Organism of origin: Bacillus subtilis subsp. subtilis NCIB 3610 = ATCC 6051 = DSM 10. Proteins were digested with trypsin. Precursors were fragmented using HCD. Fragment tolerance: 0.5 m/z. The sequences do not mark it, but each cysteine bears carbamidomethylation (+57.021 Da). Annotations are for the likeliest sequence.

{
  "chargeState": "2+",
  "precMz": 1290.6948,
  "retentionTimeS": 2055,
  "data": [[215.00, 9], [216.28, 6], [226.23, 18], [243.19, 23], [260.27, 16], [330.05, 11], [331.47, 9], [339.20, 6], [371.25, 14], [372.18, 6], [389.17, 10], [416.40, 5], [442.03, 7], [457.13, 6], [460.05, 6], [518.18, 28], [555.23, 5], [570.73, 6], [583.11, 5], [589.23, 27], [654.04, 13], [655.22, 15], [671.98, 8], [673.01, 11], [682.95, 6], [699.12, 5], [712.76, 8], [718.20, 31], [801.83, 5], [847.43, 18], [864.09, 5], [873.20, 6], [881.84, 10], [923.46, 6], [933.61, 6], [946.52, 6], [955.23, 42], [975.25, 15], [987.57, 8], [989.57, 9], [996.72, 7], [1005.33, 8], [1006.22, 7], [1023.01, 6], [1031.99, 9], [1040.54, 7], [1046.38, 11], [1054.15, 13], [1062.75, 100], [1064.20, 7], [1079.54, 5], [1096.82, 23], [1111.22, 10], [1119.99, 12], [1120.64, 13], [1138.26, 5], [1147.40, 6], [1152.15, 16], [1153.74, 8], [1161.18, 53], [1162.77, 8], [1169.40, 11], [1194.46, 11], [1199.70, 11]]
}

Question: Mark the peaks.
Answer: 215.00 a2+ | 243.19 b2+ or y2-NH3+ | 260.27 y2+ | 389.17 y3+ | 457.13 b4+ | 518.18 y4+ | 589.23 y5+ | 654.04 b6-H2O+ | 655.22 b6-NH3+ | 718.20 y6+ | 847.43 y7+ | 955.23 y17++ | 975.25 y8+ | 1031.99 b19++ | 1046.38 y9+ | 1062.75 y19++ | 1079.54 a10+ | 1111.22 y20-H2O++ | 1119.99 y20++ | 1161.18 b21++

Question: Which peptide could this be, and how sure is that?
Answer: ELVDNTPKPLKEGIAKEEAEELK (confident, 99%)

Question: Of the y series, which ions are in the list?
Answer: y2, y3, y4, y5, y6, y7, y8, y9, y17, y19 and y20.

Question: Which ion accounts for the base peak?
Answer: The peak at m/z 1062.75 is y19++: the last 19 residues (NTPKPLKEGIAKEEAEELK), charge 2+.